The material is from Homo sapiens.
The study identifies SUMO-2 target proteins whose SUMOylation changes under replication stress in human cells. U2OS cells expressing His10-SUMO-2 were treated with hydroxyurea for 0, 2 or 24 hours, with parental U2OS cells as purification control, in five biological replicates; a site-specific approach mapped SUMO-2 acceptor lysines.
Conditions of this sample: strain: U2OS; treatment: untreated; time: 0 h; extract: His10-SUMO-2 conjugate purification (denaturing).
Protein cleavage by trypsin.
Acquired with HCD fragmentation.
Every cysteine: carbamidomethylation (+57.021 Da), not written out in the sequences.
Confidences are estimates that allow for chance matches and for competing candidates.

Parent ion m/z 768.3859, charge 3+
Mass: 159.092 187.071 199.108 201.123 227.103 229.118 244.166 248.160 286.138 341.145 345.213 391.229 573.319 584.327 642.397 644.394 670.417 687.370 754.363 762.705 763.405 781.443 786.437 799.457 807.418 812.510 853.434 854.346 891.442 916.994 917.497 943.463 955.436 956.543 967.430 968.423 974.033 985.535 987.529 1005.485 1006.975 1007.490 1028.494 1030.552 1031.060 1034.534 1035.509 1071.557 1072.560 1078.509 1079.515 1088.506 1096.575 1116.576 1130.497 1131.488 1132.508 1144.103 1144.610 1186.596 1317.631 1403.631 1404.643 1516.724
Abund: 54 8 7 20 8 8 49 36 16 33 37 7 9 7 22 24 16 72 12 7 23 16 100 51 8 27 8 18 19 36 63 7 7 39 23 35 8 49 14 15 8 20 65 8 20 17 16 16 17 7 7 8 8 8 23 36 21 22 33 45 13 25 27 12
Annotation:
159.092  immonium W
199.108  internal TP
201.123  internal SL
229.118  internal ID
244.166  y2
286.138  internal DGL
345.213  y3
391.229  b7-H2O++
573.319  y5
670.417  b6
687.370  y6
781.443  b7-H2O
786.437  y7
799.457  b7
956.543  y9
985.535  b8
1071.557  y10
1072.560  y10 isotope
1116.576  b9
1186.596  y11
1317.631  y12
1516.724  b13
Assignment: KLIDSLEWMDDGLVNDITPK with an M+1 precursor
Match confidence: good
Calculated mass: 2301.1562 Da
Intensity explained: 44%
Backbone bonds with an ion: 11 of 19
Residues the ladder does not order: K1-L6, G12-L13, D16-I17, P19-K20